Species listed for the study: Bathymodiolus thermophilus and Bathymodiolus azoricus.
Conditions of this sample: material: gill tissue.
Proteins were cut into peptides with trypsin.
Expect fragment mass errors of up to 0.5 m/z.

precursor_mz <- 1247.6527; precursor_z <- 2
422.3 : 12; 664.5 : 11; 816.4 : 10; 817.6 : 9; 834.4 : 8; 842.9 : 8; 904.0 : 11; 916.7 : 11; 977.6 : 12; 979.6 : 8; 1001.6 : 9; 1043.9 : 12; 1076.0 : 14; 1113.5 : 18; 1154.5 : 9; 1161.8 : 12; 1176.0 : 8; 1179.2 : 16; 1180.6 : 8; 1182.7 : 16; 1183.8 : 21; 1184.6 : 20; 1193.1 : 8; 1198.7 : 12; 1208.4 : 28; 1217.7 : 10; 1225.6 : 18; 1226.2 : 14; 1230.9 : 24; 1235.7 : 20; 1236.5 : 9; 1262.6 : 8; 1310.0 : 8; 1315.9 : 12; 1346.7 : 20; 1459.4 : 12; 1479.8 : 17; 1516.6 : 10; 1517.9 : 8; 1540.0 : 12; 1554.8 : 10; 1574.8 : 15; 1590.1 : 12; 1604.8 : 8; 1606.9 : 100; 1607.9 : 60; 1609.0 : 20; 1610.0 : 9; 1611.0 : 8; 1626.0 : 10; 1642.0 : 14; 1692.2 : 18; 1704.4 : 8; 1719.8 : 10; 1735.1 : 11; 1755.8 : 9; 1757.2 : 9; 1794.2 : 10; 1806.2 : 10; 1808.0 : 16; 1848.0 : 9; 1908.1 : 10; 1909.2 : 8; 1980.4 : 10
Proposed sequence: MELTTIAKPYANAIFEIAQQNK 90%
Calculated monoisotopic mass: 2493.2937 Da
Bonds covered: 7 of 21
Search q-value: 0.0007
Measured neutral mass: 2493.291 Da
Order not shown by the fragments: M1-I6, P9-Y10, A11-N12, A13-I14, F15-E16, I17-K22
Peak annotations:
y14 1606.9
y14 isotope 1607.9
y12 1346.7
y8 977.6
y10 1161.8
y15 1735.1
y16 1806.2
b16 1794.2
b14 1517.9